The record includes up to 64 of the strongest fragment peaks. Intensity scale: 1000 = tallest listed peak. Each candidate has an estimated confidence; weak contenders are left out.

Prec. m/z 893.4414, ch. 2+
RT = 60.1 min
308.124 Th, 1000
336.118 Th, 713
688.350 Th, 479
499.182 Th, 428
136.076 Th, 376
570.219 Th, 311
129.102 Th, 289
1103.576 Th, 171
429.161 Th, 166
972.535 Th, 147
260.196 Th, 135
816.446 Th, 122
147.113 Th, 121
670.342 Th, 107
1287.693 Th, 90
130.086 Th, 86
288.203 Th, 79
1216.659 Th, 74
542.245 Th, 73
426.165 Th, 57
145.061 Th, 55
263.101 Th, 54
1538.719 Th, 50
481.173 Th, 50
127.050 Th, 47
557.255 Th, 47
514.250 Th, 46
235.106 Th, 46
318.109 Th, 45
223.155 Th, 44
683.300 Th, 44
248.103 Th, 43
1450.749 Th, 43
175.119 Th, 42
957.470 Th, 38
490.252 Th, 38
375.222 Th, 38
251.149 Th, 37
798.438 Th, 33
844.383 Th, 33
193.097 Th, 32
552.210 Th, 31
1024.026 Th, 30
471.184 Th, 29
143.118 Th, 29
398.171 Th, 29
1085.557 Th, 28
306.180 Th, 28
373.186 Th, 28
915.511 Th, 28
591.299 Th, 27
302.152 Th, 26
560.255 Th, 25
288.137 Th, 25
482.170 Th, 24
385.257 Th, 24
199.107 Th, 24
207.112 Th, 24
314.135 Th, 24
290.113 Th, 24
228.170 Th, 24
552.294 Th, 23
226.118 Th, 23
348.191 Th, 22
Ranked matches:
#1 [Carbamidomethyl]-DYYAIMGVKPTDDLK, 65%
Interpreted peaks:
ion	m/z
y1-H2O	129.10
y1-NH3	130.09
immonium Y	136.08
a1	145.06
y1	147.11
int PT	199.11
int YA-CO	207.11
int VK	228.17
int YA	235.11
y2	260.20
int MGV	288.14
int IMG	302.15
a2	308.12
int PTD	314.14
b2-H2O	318.11
b2	336.12
int YAI	348.19
y3	375.22
int YYA	398.17
int PTDD	429.16
a3	471.18
b3-H2O	481.17
y4	490.25
b3	499.18
int PTDDL	542.25
b4-H2O	552.21
y10++	552.29
b4	570.22
y5	591.30
y6-H2O	670.34
b5	683.30
y6	688.35
y7-H2O	798.44
y7	816.45
y8	915.51
y9	972.54
y10-H2O	1085.56
y10	1103.58
y11	1216.66
y12	1287.69
y13	1450.75

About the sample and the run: Sample species: Escherichia coli. The peptides come from proteins digested with trypsin. Measured on Q Exactive (HCD).